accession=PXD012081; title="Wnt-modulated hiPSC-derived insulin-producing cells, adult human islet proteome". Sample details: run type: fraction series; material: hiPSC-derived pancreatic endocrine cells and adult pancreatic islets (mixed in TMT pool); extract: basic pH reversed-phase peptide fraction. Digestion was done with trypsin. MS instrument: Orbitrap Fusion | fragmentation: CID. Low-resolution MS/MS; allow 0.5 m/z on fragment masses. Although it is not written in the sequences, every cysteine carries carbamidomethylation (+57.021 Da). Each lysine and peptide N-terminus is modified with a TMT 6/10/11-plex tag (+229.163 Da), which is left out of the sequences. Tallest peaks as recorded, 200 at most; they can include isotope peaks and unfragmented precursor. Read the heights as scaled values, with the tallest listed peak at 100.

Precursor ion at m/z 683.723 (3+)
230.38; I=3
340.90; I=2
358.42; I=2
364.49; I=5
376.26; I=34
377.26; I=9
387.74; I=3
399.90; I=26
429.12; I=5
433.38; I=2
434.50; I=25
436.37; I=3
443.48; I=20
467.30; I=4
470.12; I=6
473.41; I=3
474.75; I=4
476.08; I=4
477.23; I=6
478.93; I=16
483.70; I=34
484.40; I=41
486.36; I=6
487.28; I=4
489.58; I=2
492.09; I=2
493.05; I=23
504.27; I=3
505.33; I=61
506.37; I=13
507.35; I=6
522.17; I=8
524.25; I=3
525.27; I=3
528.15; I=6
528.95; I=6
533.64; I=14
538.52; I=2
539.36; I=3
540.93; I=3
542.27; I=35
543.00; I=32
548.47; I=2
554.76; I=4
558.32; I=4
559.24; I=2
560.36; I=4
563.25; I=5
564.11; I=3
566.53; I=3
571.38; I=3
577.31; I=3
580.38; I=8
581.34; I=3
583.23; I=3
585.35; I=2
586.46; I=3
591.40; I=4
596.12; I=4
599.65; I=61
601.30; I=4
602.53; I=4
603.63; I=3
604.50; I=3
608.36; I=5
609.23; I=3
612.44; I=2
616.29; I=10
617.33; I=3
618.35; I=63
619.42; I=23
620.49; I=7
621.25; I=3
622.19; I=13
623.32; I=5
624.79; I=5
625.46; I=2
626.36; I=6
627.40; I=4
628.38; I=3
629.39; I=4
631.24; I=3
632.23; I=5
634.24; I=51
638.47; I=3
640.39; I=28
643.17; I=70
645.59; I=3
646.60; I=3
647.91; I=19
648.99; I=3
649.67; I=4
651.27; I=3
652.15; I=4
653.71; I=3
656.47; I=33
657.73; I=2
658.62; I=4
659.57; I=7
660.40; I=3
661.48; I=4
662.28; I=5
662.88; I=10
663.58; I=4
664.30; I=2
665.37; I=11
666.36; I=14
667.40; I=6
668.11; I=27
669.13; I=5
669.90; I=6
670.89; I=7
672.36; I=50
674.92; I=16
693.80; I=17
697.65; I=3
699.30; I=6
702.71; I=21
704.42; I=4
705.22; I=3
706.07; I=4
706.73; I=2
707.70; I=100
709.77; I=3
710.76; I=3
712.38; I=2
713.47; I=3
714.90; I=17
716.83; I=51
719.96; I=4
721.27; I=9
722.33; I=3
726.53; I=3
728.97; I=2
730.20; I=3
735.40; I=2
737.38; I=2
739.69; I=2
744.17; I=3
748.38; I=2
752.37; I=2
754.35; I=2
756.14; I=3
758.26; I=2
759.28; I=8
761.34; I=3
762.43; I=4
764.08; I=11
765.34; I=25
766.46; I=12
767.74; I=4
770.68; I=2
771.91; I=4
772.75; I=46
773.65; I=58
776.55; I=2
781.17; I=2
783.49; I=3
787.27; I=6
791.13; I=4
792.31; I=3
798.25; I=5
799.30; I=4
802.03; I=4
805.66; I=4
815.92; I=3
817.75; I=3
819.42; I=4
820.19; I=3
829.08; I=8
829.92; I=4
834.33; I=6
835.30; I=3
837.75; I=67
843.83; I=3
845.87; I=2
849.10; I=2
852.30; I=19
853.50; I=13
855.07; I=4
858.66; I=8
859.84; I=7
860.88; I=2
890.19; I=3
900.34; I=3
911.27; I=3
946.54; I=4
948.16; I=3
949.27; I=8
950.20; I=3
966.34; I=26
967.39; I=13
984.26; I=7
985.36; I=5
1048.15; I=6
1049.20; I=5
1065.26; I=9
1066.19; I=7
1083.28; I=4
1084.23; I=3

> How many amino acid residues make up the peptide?
14 amino acid residues.

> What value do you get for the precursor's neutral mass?
2048.147 Da, from (m/z − 1.00728) × 3.

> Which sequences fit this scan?
NVHFASVVNSFIEK
ID confidence: firm, 99%

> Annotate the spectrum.
376.26 y1 | 505.33 y2 | 618.35 y3 | 765.34 y4 | 852.30 y5 | 580.38 b3 | 399.90 b5^2 | 493.05 b7^2 | 542.27 b8^2 | 599.65 b9^2 | 643.17 b10^2 | 716.83 b11^2 | 772.75 b12^2 | 837.75 b13^2 | 764.08 b12-18^2 | 443.48 b6^2 or b2 | 483.70 y6^2 or b7-18^2 | 377.26 y1 iso1 | 506.37 y2 iso1 | 581.34 b3 iso1 | 619.42 y3 iso1 | 766.46 y4 iso1

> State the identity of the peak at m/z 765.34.
The peak at m/z 765.34 belongs to y4, i.e. the last 4 residues (FIEK), charge 1+.

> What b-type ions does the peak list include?
b3, b5, b7, b8, b9, b10, b11, b12 and b13.